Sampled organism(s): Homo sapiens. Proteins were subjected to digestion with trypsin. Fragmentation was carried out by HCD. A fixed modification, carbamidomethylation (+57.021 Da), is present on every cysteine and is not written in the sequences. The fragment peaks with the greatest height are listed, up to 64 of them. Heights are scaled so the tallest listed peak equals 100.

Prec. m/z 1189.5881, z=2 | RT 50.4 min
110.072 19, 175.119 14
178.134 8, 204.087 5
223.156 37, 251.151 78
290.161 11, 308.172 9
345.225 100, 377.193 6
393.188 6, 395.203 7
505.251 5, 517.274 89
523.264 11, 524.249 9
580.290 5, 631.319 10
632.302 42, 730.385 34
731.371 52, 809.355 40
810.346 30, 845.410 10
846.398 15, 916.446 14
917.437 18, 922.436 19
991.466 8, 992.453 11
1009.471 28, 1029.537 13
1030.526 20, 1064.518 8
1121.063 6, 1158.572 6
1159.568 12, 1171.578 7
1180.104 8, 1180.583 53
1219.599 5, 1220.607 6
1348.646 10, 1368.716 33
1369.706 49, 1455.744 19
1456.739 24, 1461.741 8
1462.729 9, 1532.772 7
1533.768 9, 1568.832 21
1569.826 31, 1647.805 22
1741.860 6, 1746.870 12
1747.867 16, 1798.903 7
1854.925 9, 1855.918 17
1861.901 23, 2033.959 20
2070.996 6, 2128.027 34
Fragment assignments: 175.12 is y1 +R | 345.23 is y3 +GL | 517.27 is y5 +GD | 632.30 is y6 +N(deam) | 731.37 is y7 +V | 846.40 is y8 +D | 917.44 is y9 +A | 1030.53 is y10 +L | 1159.57 is y11 +E | 1369.71 is y13 +PL | 1456.74 is y14 +S | 1569.83 is y15 +L | 1741.86 is y17 +GD | 1798.90 is y18 +G | 1855.92 is y19 +G | 2071.00 is y21 +SQ | 2128.03 is y22 +G | 1064.52 is y22++ | 1121.06 is y23++ +L | 251.15 is b2 +HL | 308.17 is b3 +G | 395.20 is b4 +S | 523.26 is b5 +Q | 580.29 is b6 +G | 809.36 is b9 +GGD | 922.44 is b10 +L | 1009.47 is b11 +S | 1219.60 is b13 +PL | 1348.65 is b14 +E | 1461.74 is b15 +L | 1532.77 is b16 +A | 1647.81 is b17 +D | 1746.87 is b18 +V | 1861.90 is b19 +N(deam) | 2033.96 is b21 +GD | 290.16 is b3-H2O | 377.19 is b4-H2O | 505.25 is b5-H2O | 991.47 is b11-H2O | 992.45 is b11-NH3 | 223.16 is a2 | 1180.58 is precursor-H2O++ | 110.07 is imm(H) | 1220.61 is b13 M+1 | 1533.77 is b16 M+1 | 1747.87 is b18 M+1
Best match: HLGSQGGGDLSPLELADVN(deam)GDGLR
Assignment confidence: 0.99
Other possibilities: n/a
PTMs: deamidation on N19
Formula: C99H160N30O38
Explained intensity: 81%
Cleavages seen: 19 of 23
Taxon: Homo sapiens